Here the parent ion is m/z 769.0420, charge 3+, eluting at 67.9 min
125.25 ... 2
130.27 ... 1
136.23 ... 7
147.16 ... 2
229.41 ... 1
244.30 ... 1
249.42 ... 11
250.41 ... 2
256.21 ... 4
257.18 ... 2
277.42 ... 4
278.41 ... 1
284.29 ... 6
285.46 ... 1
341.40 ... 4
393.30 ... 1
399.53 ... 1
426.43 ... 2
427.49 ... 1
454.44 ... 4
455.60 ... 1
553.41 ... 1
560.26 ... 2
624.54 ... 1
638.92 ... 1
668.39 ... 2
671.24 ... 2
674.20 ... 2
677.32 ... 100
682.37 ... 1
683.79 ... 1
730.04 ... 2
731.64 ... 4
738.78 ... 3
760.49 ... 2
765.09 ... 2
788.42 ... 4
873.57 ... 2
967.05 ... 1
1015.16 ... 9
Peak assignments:
- 738.78: y12++
- 1015.16: y17++
- 677.32: y17+++
- 731.64: y18+++
- 277.42: b2
- 249.42: a2
- 136.23: immonium Y
Ranked matches: {"LYPWGIVEVEN(+0.98)QAHC(+57.02)DFVK": 0.50, "LYPWGIVEVENQ(+0.98)AHC(+57.02)DFVK": 0.40}
The doubt is over which residue is modified.
Measured neutral mass: 2304.104 Da

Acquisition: The study covers Homo sapiens and Mus musculus. The sample: genotype: Abca4-/-Rdh8-/- double knockout; material: retina. The protein sample was treated with trypsin for digestion. Run on Orbitrap Fusion Lumos, fragmented with HCD. The fragment scans are low resolution (about ±0.5 m/z).